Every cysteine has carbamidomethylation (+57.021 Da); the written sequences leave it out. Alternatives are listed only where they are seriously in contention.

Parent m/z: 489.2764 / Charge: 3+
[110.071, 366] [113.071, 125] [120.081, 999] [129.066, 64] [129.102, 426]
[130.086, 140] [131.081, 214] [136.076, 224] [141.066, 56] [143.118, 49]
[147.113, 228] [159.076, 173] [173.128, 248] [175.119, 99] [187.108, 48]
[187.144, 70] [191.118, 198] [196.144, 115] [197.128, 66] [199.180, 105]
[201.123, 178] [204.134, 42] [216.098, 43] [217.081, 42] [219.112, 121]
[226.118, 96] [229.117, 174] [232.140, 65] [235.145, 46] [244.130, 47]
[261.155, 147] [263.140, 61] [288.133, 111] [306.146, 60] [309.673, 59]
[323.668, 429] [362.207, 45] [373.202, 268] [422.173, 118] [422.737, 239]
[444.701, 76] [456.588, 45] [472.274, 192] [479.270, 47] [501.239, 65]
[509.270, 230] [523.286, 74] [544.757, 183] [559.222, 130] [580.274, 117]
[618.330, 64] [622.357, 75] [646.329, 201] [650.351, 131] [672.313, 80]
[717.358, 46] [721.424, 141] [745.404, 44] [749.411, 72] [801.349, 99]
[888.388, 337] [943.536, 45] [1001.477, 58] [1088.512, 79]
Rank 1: QIGVE[-18.0106]HVVVYVNK
Assignment confidence: moderate
Alternative assignments: none
Peak annotations: imm. H 110.071; y1-H2O 129.102; y1-NH3 130.086; y2²⁺ 131.081; imm. Y 136.076; y1 147.113; y2-NH3 244.130; y2 261.155; b6²⁺ 323.668; int VVY 362.207; b7²⁺ 373.202; b8²⁺ 422.737; b9²⁺ 472.274; b5 509.270; y4 523.286; a6 618.330; y5 622.357; b6 646.329; y6 721.424; b7 745.404; b9 943.536

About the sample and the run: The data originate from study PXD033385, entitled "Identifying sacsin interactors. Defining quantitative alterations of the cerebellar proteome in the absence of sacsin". The study's record names Homo sapiens and Mus musculus. Sample conditions: strain: C57BL/6; material: cerebellum; genotype: wild type; extract: whole tissue lysate (8 M urea); method: Orbitrap Exploris 480. Peptides were produced with trypsin as the protease. Note that fragmentation was by HCD.